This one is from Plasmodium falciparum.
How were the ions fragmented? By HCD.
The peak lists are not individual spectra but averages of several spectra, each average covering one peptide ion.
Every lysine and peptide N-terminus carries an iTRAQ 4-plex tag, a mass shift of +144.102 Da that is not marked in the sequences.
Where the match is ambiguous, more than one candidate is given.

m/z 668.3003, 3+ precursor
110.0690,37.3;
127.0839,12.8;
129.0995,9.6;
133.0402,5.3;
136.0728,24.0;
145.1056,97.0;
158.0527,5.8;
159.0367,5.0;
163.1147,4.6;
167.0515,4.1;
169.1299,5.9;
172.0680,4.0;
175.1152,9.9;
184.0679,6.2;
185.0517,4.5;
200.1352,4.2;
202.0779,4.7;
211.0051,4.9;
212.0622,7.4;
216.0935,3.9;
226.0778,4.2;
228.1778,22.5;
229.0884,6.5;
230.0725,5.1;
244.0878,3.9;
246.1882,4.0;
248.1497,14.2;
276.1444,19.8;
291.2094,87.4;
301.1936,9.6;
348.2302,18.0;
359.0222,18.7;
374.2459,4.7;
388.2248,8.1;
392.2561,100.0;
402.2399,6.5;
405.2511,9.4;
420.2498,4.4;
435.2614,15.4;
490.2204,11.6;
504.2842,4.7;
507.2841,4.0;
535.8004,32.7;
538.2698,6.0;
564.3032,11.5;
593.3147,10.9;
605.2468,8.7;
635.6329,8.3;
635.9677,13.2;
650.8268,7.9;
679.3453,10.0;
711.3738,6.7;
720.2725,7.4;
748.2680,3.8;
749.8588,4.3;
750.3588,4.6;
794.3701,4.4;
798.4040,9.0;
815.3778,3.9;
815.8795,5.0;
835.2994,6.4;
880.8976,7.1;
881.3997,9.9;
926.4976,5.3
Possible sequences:
1. MMT[Phospho]DDDKSFGDTK | almost certain, 99%
Formula: C72[13C]9H132N18[15N]3O31PS2; Explained intensity: 59%; Bonds covered: 10 of 12
Marked peaks: 145.1056 (whole tag), 248.1497 (a1), 276.1444 (b1), 291.2094 (y1), 374.2459 (y2-H2O), 388.2248 (internal DK), 392.2561 (y2), 490.2204 (b3-H3PO4), 507.2841 (y3), 535.8004 (y7²⁺), 564.3032 (y4), 593.3147 (y8²⁺), 605.2468 (b4-H3PO4), 635.6329 (prec-H3PO4³⁺), 635.9677 (prec-H3PO4³⁺ iso1), 650.8268 (y9²⁺), 711.3738 (y5), 720.2725 (b9²⁺), 749.8588 (y11-H3PO4²⁺), 750.3588 (y11-H3PO4²⁺ iso1), 798.4040 (y6), 815.3778 (y12-H3PO4²⁺), 815.8795 (y12-H3PO4²⁺ iso1), 835.2994 (b6-H3PO4)